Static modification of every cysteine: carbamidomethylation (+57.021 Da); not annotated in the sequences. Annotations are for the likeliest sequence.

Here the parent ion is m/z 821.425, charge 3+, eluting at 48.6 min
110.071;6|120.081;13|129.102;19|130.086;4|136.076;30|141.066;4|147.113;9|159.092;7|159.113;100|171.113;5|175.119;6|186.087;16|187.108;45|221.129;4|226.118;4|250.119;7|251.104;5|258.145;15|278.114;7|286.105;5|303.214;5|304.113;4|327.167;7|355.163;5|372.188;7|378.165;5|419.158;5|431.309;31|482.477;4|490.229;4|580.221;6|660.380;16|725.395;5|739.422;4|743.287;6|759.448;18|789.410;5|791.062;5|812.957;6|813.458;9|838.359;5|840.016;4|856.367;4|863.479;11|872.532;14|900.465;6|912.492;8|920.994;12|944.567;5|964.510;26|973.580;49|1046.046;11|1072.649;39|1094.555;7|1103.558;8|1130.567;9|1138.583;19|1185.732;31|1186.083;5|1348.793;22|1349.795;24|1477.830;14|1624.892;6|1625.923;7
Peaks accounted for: 120.081 -> imm. F; 129.102 -> y1-H2O; 130.086 -> y1-NH3; 136.076 -> imm. Y; 147.113 -> y1; 159.113 -> a2; 171.113 -> internal-VA; 186.087 -> internal-AN; 187.108 -> b2; 250.119 -> internal-NY-CO; 251.104 -> internal-YS; 258.145 -> b3; 278.114 -> internal-NY; 286.105 -> internal-SDT-H2O; 303.214 -> y2; 304.113 -> internal-SDT; 355.163 -> b4-NH3; 372.188 -> b4; 378.165 -> internal-TFE; 431.309 -> y3; 660.380 -> y5; 739.422 -> y12++; 759.448 -> y6; 812.957 -> y13++; 813.458 -> y13++ iso1; 838.359 -> b8; 863.479 -> y14++; 872.532 -> y7; 920.994 -> y15++; 964.510 -> y16++; 973.580 -> y8; 1046.046 -> y17++; 1072.649 -> y9; 1094.555 -> y18-NH3++; 1138.583 -> y19++; 1185.732 -> y10; 1348.793 -> y11; 1349.795 -> y11 iso1; 1477.830 -> y12
Suggested sequence: SVANYSDTFEYLVTLVNDKRK 0.99
Modified residues: none
Explained intensity: 83%
Cleavages seen: 18 of 20
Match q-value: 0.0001
Neutral mass: 2461.253 Da

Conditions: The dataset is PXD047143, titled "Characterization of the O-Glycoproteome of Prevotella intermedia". This sample is of Prevotella intermedia ATCC 25611 = DSM 20706 origin. Experimental condition: strain: ATCC 25611. Digestion of the proteins employed trypsin. Spectra from Orbitrap Fusion Lumos.